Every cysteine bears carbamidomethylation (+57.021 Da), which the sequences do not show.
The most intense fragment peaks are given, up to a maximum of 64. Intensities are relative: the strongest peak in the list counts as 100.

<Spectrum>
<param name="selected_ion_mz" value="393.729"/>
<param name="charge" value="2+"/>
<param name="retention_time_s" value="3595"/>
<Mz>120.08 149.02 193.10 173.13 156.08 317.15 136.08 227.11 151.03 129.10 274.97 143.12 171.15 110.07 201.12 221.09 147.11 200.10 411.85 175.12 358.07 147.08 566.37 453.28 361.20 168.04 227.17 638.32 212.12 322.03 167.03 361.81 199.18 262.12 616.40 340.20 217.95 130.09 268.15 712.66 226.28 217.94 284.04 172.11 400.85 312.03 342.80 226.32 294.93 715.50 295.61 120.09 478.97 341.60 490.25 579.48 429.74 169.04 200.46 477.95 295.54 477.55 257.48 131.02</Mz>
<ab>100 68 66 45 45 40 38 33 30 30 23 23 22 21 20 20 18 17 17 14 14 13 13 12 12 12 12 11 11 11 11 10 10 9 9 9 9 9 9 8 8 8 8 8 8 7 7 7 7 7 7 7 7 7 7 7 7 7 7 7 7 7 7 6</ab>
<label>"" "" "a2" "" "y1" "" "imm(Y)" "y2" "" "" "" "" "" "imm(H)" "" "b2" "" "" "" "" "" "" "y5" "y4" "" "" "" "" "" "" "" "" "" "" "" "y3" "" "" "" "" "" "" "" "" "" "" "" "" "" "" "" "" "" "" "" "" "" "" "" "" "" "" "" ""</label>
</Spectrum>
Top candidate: GYLLIAH
Est. probability: 98%
PTMs: none
Chemical formula: C38H59N9O9
Monoisotopic mass: 785.4436 Da
Explained intensity: 24%
Bonds covered: 5 of 6
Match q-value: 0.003
Source protein: Glycogen debranching enzyme (A0A0F7SJN9)
Species: Phaffia rhodozyma
Peptide ends: one end was not made by the enzyme
Order not shown by the fragments: G1-Y2

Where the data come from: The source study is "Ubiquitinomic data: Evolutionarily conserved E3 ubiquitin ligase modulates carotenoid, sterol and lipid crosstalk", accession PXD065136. Sample source (organism): Phaffia rhodozyma. Experimental condition: strain: CBS 6938; material: cells; time: 12 h culture; extract: K-ε-GG ubiquitin remnant peptide enrichment. Enzyme: trypsin. The peptide ions were fragmented by HCD; the mass spectrometer was Q Exactive HF-X.